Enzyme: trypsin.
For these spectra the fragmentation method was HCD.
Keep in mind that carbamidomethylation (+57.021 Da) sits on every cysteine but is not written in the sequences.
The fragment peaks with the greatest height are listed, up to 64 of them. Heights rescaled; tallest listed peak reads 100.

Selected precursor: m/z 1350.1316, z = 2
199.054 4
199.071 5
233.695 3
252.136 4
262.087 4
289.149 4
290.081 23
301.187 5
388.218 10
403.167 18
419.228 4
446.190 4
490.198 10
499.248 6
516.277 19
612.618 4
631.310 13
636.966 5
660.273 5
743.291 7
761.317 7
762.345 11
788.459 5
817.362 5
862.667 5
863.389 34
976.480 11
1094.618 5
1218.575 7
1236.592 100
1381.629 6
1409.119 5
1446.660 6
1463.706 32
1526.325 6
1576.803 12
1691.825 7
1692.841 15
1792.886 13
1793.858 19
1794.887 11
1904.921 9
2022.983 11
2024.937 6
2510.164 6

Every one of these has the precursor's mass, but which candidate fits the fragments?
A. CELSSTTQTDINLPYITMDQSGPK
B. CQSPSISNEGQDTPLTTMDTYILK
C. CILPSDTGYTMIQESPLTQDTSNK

A = CELSSTTQTDINLPYITMDQSGPK. Series b and y, matched ions: 15 for A, 0 for B and 1 for C.

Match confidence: near certain
Fragment assignments: 262.087 [a2], 290.081 [b2], 301.187 [y3], 388.218 [y4], 403.167 [b3], 446.190 [internal TQTD], 490.198 [b4], 499.248 [y5-NH3], 516.277 [y5], 631.310 [y6], 660.273 [b6-H2O], 761.317 [b7-H2O], 762.345 [y7], 863.389 [y8], 976.480 [y9], 1218.575 [y11-H2O], 1236.592 [y11], 1446.660 [b13-NH3], 1463.706 [y13], 1576.803 [y14], 1691.825 [y15], 1792.886 [y16]